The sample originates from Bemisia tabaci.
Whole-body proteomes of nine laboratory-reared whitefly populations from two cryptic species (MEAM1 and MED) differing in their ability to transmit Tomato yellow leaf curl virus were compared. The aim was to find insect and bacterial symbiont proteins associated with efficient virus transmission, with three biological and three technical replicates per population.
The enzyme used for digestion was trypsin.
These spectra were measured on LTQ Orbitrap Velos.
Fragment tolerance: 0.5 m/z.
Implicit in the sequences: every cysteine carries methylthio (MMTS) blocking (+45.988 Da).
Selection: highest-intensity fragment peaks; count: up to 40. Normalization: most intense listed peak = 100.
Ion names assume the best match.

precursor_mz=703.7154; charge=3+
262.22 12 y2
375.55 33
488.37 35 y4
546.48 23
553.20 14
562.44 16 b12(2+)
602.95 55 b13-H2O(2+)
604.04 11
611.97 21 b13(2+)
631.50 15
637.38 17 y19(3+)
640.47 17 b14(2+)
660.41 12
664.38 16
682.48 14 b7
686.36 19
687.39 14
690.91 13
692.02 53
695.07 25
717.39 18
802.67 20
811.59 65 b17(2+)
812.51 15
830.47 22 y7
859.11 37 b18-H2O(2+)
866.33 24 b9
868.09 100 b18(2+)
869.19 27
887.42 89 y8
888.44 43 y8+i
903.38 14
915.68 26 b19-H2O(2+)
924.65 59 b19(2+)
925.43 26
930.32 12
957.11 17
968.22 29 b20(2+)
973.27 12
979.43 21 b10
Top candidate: SLGDHTALAIGSVGENVILSR, 0.99
Calculated mass: 2108.1226 Da
Precursor error: +0.8 ppm
Intensity explained: 63%
Bonds covered: 11 of 20
Protein: Elongation factor Ts, mitochondrial (BEMITA_LOCUS6884, A0A9P0ACX8)
Taxon: Bemisia tabaci
Neutral mass: 2108.124 Da
Residues whose order the peaks leave open: S1-L2, G3-A7, L8-A9, G11-S12, E15-V17